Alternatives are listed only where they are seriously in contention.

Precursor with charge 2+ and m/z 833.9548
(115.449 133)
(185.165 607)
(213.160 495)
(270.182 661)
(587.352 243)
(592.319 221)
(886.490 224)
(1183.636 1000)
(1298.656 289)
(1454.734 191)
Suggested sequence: VLGVDPEAALDGLIER
Assignment confidence: probable
Elemental formula: C73H123N19O25; Error: +0.8 ppm; Organism: Caulobacter vibrioides; Residues whose order the peaks leave open: V1-L2, P6-A8, A9-D11, G12-R16
Identified fragments: 185.165 is a_2 | 213.160 is b_2 | 270.182 is b_3 | 587.352 is y_5 | 592.319 is y_11^2 | 886.490 is y_8 | 1183.636 is y_11 | 1298.656 is y_12 | 1454.734 is y_14

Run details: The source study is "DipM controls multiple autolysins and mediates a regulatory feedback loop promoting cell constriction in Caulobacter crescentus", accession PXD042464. This one is from Caulobacter vibrioides. Experimental condition: strain: NA1000 derivative; material: cells; extract: anti-FLAG co-immunoprecipitation after formaldehyde crosslinking. Peptides were generated by digestion with trypsin. Spectra were recorded on Q Exactive Plus using HCD fragmentation.